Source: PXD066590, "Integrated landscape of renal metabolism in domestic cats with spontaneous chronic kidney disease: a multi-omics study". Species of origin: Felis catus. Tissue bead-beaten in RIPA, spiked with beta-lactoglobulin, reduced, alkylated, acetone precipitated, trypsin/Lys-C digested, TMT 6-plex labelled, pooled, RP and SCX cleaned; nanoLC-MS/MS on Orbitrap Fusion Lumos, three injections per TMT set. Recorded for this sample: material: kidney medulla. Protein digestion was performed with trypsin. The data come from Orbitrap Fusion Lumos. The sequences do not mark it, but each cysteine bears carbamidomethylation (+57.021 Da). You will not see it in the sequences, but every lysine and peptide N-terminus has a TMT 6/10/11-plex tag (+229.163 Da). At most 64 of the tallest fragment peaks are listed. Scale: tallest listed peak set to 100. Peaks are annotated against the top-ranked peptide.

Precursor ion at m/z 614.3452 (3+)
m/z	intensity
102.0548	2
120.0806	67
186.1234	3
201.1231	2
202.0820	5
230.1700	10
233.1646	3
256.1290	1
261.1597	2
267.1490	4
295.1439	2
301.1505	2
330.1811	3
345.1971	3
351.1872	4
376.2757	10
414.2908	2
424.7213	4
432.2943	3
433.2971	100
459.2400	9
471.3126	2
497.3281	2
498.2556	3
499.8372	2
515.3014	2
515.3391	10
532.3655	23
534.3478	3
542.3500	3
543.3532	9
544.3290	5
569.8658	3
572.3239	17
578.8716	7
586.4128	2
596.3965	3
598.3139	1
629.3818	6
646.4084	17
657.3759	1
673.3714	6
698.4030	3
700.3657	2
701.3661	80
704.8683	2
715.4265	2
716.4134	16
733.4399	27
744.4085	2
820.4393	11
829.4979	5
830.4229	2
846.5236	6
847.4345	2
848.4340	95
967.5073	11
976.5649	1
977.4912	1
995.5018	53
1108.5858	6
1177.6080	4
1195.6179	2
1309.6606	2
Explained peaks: 376.2757 y1 | 433.2971 y2 | 532.3655 y3 | 646.4084 y4 | 733.4399 y5 | 846.5236 y6 | 345.1971 b1 | 459.2400 b2 | 572.3239 b3 | 701.3661 b4 | 848.4340 b5 | 995.5018 b6 | 1108.5858 b7 | 1195.6179 b8 | 1309.6606 b9 | 515.3391 y3-NH3 | 629.3818 y4-NH3 | 715.4265 y5-H2O | 716.4134 y5-NH3 | 829.4979 y6-NH3 | 976.5649 y7-NH3 | 830.4229 b5-H2O | 977.4912 b6-H2O | 1177.6080 b8-H2O | 544.3290 a3 | 673.3714 a4 | 820.4393 a5 | 967.5073 a6 | 201.1231 int(LS) | 202.0820 int(SN) | 233.1646 int(FL-CO) | 261.1597 int(FL) | 267.1490 int(FF-CO) | 295.1439 int(FF) | 301.1505 int(SNV) | 102.0548 imm E | 120.0806 imm F | 230.1700 tag ion
Ranked matches:
1. DNLEFFLSNVGK: confident
Modifications: only the fixed ones | Elemental formula: C79[13C]8H135N17[15N]2O24 | Monoisotopic mass: 1840.0136 Da | Matched intensity: 89% | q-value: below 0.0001 | From protein: Fatty acid synthase (FASN, A0ABI7YDG3) | Location: 944-955 | Protein's organism: Felis catus | Observed mass: 1840.014 Da | Order taken from the database: none